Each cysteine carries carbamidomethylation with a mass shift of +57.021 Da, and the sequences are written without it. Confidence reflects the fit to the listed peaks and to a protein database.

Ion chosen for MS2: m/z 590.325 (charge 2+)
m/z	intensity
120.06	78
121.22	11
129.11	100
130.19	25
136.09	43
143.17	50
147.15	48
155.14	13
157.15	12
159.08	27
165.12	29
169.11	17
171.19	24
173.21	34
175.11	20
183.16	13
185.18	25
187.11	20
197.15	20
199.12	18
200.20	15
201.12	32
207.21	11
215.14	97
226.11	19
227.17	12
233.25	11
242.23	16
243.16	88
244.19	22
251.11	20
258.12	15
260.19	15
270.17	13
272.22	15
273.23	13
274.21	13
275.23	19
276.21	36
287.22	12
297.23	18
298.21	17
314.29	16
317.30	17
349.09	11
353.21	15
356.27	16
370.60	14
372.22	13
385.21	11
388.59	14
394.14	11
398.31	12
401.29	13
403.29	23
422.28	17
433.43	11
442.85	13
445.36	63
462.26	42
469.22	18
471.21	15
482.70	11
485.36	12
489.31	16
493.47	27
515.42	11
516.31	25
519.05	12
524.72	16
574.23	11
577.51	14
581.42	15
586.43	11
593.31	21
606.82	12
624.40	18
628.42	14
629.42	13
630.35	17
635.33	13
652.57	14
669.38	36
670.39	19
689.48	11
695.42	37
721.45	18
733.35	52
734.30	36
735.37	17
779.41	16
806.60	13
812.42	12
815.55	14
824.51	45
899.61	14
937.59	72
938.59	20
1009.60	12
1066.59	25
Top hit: IEIEAMAFKK [0.99]
Formula: C54H90N12O15S; Calculated mass: 1178.6369 Da; Intensity explained: 35%; Bonds covered: 9 of 9; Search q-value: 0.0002; Protein: RutC family protein BU371 (BU371, P57452); Protein positions: 119-128; Observed mass: 1178.635 Da; Order not shown by the fragments: none
Fragment assignments: {"129.11": "y1-H2O+", "215.14": "a2+", "243.16": "b2+", "120.06": "imm(F)", "937.59": "y8+", "147.15": "y1+", "824.51": "y7+", "695.42": "y6+", "669.38": "b6-H2O+", "493.47": "y4+", "1066.59": "y9+", "938.59": "y8+ isotope", "670.39": "b6-H2O+ isotope", "275.23": "y2+", "624.40": "y5+", "422.28": "y3+", "356.27": "b3+", "581.42": "p-H2O++", "485.36": "b4+"}

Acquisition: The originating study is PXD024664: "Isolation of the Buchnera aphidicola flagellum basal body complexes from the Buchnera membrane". organism=Buchnera aphidicola str. APS (Acyrthosiphon pisum). Experimental condition: strain: APS (symbiont of Acyrthosiphon pisum); material: Buchnera cells isolated from pea aphids; host: Acyrthosiphon pisum line LSR1, 4th instar. Digestion enzyme: trypsin. MS instrument: Orbitrap Fusion. Fragments were measured at unit resolution, so match them within 0.5 m/z.